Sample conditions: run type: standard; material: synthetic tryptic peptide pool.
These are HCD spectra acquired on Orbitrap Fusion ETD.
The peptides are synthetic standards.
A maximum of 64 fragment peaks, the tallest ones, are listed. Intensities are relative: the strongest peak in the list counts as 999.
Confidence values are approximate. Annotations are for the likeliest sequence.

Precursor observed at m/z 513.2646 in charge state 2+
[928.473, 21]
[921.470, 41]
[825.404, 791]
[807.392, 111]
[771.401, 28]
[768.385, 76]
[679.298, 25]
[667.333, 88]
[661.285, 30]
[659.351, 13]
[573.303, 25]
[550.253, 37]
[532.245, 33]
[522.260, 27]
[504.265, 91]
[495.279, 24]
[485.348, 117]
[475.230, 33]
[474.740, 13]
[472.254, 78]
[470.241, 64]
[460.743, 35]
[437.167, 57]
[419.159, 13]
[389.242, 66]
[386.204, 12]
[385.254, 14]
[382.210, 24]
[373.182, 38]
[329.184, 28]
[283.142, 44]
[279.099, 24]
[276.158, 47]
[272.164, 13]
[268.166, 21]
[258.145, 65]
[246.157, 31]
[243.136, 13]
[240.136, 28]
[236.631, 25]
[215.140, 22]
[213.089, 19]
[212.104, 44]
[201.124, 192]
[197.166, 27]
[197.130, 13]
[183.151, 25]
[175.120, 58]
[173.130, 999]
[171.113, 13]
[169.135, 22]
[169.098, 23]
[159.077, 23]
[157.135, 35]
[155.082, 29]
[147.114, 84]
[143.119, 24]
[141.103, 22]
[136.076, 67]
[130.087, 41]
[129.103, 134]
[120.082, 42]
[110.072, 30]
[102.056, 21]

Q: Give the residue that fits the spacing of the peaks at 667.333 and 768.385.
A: The spacing comes out at 101.052. That corresponds to threonine (T), residue mass 101.048.

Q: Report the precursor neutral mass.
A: The m/z less the proton mass (1.00728), all multiplied by 2, is 1024.515 Da.

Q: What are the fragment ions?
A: {"y1 +K": 147.114, "y2 +E": 276.158, "y3 +L": 389.242, "y4 +D": 504.265, "y5 +Y": 667.333, "y6 +T": 768.385, "y7 +G": 825.404, "b2 +SL": 201.124, "b3 +G": 258.145, "b5 +TY": 522.260, "y1-H2O": 129.103, "y1-NH3": 130.087, "y7-H2O": 807.392, "y8-NH3": 921.470, "y8-H2O++": 460.743, "b3-H2O": 240.136, "a2": 173.130, "int LG-CO": 143.119, "int GT": 159.077, "int LG": 171.113, "int LE-CO": 215.140, "int LE": 243.136, "int LGT": 272.164, "int YD": 279.099, "int GTYD": 437.167, "immonium E": 102.056, "immonium Y": 136.076}

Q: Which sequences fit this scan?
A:
  SLGTYDLEK (prob. 99%)

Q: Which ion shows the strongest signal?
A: m/z 173.130 corresponds to a2, i.e. the first 2 residues (SL), charge 1+, minus CO.

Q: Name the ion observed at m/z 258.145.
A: At m/z 258.145: b3, corresponding to the first 3 residues (SLG), charge 1+.

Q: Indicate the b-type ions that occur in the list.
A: b2, b3 and b5.